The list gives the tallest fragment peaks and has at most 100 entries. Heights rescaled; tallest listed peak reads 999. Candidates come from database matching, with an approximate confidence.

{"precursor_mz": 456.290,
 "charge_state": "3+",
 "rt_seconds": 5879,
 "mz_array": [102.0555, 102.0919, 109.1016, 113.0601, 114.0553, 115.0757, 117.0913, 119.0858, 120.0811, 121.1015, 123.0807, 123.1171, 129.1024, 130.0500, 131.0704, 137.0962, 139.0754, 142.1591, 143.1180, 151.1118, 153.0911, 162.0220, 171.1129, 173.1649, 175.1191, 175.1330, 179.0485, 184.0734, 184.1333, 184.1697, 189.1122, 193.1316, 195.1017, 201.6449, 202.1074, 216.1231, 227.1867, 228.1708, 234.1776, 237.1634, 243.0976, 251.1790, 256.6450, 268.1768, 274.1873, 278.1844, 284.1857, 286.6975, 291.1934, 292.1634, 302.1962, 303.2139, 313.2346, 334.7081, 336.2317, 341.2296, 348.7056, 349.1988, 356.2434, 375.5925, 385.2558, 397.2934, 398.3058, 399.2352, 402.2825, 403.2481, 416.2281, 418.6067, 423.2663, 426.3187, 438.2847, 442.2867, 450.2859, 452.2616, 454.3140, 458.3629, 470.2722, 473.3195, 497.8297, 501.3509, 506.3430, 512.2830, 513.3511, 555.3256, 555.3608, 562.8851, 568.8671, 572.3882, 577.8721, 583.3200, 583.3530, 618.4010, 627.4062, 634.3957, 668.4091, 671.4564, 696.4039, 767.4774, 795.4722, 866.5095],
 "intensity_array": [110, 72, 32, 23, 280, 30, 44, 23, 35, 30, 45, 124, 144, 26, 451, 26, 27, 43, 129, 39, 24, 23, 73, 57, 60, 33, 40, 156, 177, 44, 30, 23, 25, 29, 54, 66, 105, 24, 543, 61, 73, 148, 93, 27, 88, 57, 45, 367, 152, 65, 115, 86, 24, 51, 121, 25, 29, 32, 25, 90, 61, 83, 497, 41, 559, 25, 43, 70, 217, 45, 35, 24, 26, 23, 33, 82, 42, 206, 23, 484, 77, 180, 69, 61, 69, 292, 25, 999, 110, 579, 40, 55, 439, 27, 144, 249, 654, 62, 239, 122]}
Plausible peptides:
1) [+42.0106]-AELRALVAVKRV	near certain
Modifications: acetylation on the N-terminus
Share of listed intensity explained: 60%
Bonds covered: 10 of 11
Measured neutral mass: 1365.848 Da
Stretches of unproven order: R11-V12
Annotation:
y5	572.3882
b6	696.4039
b5	583.3200
y3	402.2825
y4	501.3509
y11 2+	627.4062
y5 2+	286.6975
y10 2+	562.8851
b1	114.0553
y6	671.4564
b7	795.4722
b4	512.2830
y4 2+	251.1790
a6	668.4091
int. VA-CO	143.1180
b8	866.5095
y6 2+	336.2317
imm(E)	102.0555
b4 2+	256.6450
y10 3+	375.5925
y2	274.1873
y9 2+	506.3430
b2	243.0976
int. VA	171.1129
y11 3+	418.6067
y5-NH3	555.3608
b5 2+	292.1634
a7	767.4774
y3-NH3	385.2558
a5	555.3256
y5-NH3 2+	278.1844
y11-H2O 2+	618.4010
int. ELRA	470.2722
int. ELR	399.2352
int. LRAL	454.3140
y3 2+	201.6449
b6 2+	348.7056
prec-H2O 3+	450.2859
int. LRA	341.2296
int. VK	228.1708
y9-NH3 2+	497.8297
y3-NH3 2+	193.1316

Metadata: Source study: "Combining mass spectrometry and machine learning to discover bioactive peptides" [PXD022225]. The material is from Mus musculus. Sample details: material: liver; strain: C57BL/KS; genotype: Lepr db/+; health: lean control; time: age 15 weeks. The peptides under study were measured in the absence of a protease digestion step. The data were collected using HCD fragmentation.